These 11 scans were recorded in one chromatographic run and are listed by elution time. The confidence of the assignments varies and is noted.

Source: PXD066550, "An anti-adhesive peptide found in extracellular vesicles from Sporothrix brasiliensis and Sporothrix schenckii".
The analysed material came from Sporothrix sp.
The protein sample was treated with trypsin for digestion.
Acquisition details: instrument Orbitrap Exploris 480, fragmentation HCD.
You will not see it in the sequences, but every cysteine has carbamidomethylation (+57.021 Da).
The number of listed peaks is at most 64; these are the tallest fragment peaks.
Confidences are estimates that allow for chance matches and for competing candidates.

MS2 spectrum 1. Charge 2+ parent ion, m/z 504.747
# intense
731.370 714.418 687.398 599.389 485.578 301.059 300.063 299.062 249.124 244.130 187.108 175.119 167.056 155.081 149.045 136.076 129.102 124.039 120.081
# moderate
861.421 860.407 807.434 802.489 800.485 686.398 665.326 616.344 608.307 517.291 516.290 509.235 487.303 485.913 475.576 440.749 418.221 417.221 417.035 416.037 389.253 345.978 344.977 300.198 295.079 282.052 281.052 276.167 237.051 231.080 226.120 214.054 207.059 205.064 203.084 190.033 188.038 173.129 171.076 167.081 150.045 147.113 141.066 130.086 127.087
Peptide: M(+15.99)M(+15.99)DPLITR
Assignment confidence: 99%
Other possibilities: n/a
PTMs: oxidation on M1 and oxidation on M2; Observed mass: 1007.479 Da; Residues the ladder does not order: P4-L5
Peak assignments: 175.119 = y1, 276.167 = y2, 389.253 = y3, 599.389 = y5, 300.198 = y5++, 714.418 = y6, 295.079 = b2, 231.080 = b2-CH4SO

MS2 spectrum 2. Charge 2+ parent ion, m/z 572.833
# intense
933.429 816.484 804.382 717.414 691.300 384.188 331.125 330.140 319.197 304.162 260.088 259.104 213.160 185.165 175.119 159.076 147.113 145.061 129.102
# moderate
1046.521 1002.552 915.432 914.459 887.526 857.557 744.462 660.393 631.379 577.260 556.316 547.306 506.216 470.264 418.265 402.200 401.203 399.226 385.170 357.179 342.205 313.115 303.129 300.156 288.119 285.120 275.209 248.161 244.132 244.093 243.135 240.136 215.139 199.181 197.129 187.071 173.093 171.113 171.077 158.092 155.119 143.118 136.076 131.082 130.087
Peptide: SAELIGDAIKK
Assignment confidence: 90%
Other possibilities: n/a
PTMs: none; Observed mass: 1143.651 Da; Residues the ladder does not order: S1-A2, G6-I9
Peak assignments: 147.113 = y1, 275.209 = y2, 631.379 = y6, 744.462 = y7, 159.076 = b2, 288.119 = b3, 401.203 = b4, 129.102 = y1-H2O, 130.087 = y1-NH3, 131.082 = a2

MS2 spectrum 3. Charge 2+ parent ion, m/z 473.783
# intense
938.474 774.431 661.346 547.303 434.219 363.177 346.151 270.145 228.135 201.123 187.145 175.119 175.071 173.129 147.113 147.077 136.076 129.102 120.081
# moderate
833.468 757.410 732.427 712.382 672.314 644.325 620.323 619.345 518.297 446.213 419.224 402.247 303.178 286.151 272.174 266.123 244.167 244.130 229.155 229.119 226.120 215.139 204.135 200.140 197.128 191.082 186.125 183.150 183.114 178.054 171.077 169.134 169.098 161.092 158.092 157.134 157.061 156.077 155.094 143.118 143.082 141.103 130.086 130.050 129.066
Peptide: LTLTVGSAGK
Assignment confidence: 30%
Other possibilities: LTITVGSAGK [30%]; ITITVGSAGK [30%]
I/L variants: identical fragment masses.
Observed mass: 945.551 Da
Peak assignments, assuming the first: 147.113 = y1, 204.135 = y2, 419.224 = y5, 518.297 = y6, 619.345 = y7, 732.427 = y8, 833.468 = y9, 215.139 = b2, 129.102 = y1-H2O, 130.086 = y1-NH3, 186.125 = y2-H2O, 197.128 = b2-H2O, 187.145 = a2

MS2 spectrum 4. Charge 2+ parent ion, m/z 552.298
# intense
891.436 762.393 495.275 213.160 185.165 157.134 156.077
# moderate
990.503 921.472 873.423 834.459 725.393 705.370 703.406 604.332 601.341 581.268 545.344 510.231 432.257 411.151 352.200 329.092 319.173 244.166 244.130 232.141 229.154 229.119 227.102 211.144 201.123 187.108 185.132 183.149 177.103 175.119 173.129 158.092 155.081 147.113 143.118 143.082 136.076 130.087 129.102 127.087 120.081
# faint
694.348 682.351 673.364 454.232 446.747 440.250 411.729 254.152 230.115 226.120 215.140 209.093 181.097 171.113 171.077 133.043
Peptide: LVEGCLISGR
Assignment confidence: 99%
Other possibilities: n/a
PTMs: only the fixed ones; Observed mass: 1102.581 Da; Residues the ladder does not order: none
Peak assignments: 175.119 = y1, 232.141 = y2, 319.173 = y3, 432.257 = y4, 545.344 = y5, 705.370 = y6, 762.393 = y7, 891.436 = y8, 990.503 = y9, 213.160 = b2, 158.092 = y1-NH3, 873.423 = y8-H2O, 185.165 = a2, 173.129 = internal IS-CO, 201.123 = internal IS, 229.119 = internal VE, 133.043 = C(cam) immonium

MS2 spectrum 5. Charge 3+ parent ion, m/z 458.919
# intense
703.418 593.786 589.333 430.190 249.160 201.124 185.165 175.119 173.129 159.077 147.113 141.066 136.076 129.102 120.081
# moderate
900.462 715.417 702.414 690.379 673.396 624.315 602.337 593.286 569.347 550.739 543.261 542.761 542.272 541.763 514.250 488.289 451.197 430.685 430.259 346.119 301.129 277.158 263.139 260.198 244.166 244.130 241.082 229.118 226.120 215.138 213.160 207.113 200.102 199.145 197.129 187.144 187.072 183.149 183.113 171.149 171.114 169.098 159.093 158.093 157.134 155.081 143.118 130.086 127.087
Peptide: YLVVLYHQPDK
Assignment confidence: 98%
Other possibilities: n/a
PTMs: none; Observed mass: 1373.735 Da; Residues the ladder does not order: Y1-L2, L5-Y6, Q8-D10
Peak assignments: 147.113 = y1, 244.130 = y4++, 624.315 = y5, 900.462 = y7, 277.158 = b2, 129.102 = y1-H2O, 130.086 = y1-NH3, 249.160 = a2, 136.076 = Y immonium

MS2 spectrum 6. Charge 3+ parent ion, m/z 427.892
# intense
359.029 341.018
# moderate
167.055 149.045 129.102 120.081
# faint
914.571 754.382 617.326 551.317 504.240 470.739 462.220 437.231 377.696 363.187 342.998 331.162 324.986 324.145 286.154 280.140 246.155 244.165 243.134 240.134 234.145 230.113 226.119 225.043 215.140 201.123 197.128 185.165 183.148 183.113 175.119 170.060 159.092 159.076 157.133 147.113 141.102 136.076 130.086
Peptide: EVLWHLEEAR
Assignment confidence: 90%
Other possibilities: n/a
PTMs: none; Observed mass: 1280.654 Da; Residues the ladder does not order: E1-L3
Peak assignments: 175.119 = y1, 246.155 = y2, 504.240 = y4, 617.326 = y5, 754.382 = y6, 377.696 = y6++, 470.739 = y7++, 462.220 = y7-NH3++, 201.123 = a2, 159.092 = W immonium

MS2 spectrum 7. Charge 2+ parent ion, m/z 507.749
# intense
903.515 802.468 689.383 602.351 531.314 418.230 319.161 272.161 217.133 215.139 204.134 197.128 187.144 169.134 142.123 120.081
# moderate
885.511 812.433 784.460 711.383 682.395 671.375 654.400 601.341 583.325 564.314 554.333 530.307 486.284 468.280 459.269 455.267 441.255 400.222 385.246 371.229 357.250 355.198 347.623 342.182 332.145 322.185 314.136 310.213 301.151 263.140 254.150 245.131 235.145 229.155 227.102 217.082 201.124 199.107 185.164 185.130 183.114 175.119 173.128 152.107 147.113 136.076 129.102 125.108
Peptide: SDTFLEFR
Assignment confidence: 90%
Other possibilities: n/a
PTMs: none; Observed mass: 1013.483 Da; Residues the ladder does not order: S1-D2, L5-E6
Peak assignments: 175.119 = y1, 322.185 = y2, 564.314 = y4, 711.383 = y5, 812.433 = y6, 120.081 = F immonium

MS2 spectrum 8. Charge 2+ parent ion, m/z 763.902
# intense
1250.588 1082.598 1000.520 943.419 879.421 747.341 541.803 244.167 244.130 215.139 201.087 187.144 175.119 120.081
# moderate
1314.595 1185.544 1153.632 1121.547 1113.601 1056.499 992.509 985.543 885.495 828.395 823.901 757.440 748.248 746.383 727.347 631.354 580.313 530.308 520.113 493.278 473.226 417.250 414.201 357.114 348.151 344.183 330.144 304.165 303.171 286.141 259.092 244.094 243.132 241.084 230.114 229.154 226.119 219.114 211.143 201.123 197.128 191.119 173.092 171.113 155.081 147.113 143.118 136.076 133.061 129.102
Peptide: GIDQIDQNLNQLR
Assignment confidence: 90%
Other possibilities: n/a
PTMs: none; Observed mass: 1525.789 Da; Residues the ladder does not order: G1-I2, N8-L9, N10-L12
Peak assignments: 175.119 = y1, 530.308 = y4, 757.440 = y6, 885.495 = y7, 1000.520 = y8, 1113.601 = y9, 171.113 = b2, 286.141 = b3, 414.201 = b4, 143.118 = a2
Further peaks fit a co-eluting peptide: TLEEIDTM(+15.99)YLER/2 at m/z 764.86, with 215.139 = b2, 304.165 = y2, 344.183 = b3, 417.250 = y3, 473.226 = b4, 580.313 = y4, 727.347 = y5, 828.395 = y6, 943.419 = y7, 1185.544 = y9, 1314.595 = y10

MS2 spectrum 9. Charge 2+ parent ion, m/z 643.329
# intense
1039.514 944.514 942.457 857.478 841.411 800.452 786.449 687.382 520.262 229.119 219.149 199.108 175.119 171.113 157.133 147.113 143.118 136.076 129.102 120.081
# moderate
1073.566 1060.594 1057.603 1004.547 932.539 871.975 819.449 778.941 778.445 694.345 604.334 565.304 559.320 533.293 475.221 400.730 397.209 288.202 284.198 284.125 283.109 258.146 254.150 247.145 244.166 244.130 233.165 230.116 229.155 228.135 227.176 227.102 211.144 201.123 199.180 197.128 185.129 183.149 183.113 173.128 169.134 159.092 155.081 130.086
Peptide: VFPTFESMSLK
Assignment confidence: 99%
Other possibilities: n/a
PTMs: none; Observed mass: 1284.643 Da; Residues the ladder does not order: V1-F2, S7-L10
Peak assignments: 147.113 = y1, 565.304 = y5, 694.345 = y6, 841.411 = y7, 942.457 = y8, 1039.514 = y9, 520.262 = y9++, 247.145 = b2, 129.102 = y1-H2O, 130.086 = y1-NH3, 219.149 = a2, 475.221 = internal PTFE, 120.081 = F immonium

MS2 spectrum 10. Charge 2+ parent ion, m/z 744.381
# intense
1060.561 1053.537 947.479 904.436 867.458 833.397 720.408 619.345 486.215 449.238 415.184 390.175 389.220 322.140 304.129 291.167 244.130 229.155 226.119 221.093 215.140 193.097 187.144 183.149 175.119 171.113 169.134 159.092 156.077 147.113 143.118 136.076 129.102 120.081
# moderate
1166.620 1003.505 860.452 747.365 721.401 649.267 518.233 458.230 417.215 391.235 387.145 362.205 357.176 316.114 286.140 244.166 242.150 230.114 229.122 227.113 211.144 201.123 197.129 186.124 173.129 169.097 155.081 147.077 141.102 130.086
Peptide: GYTIWFTGLSASGK
Assignment confidence: 99%
Other possibilities: n/a
PTMs: none; Observed mass: 1486.747 Da; Residues the ladder does not order: G1-Y2, F6-T7, G8-L9, S12-G13
Peak assignments: 147.113 = y1, 291.167 = y3, 362.205 = y4, 449.238 = y5, 619.345 = y7, 867.458 = y9, 1053.537 = y10, 1166.620 = y11, 221.093 = b2, 322.140 = b3, 129.102 = y1-H2O, 130.086 = y1-NH3, 186.124 = y2-H2O, 304.129 = b3-H2O, 417.215 = b4-H2O, 193.097 = a2, 120.081 = F immonium, 136.076 = Y immonium, 159.092 = W immonium

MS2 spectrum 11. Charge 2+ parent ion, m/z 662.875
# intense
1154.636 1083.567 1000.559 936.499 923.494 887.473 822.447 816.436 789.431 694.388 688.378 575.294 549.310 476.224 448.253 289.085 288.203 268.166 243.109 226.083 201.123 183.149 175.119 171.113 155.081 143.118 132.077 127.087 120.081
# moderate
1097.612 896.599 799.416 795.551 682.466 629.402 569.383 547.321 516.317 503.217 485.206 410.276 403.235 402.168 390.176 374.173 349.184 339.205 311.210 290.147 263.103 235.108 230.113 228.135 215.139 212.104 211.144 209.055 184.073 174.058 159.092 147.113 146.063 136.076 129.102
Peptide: GLGPLAQLVWDR
Assignment confidence: 99%
Other possibilities: n/a
PTMs: none; Observed mass: 1323.735 Da; Residues the ladder does not order: G1-L2
Peak assignments: 175.119 = y1, 290.147 = y2, 476.224 = y3, 575.294 = y4, 688.378 = y5, 816.436 = y6, 887.473 = y7, 1000.559 = y8, 1097.612 = y9, 549.310 = y9++, 1154.636 = y10, 171.113 = b2, 228.135 = b3, 799.416 = y6-NH3, 143.118 = a2, 268.166 = internal LGP, 339.205 = internal GPLA, 159.092 = W immonium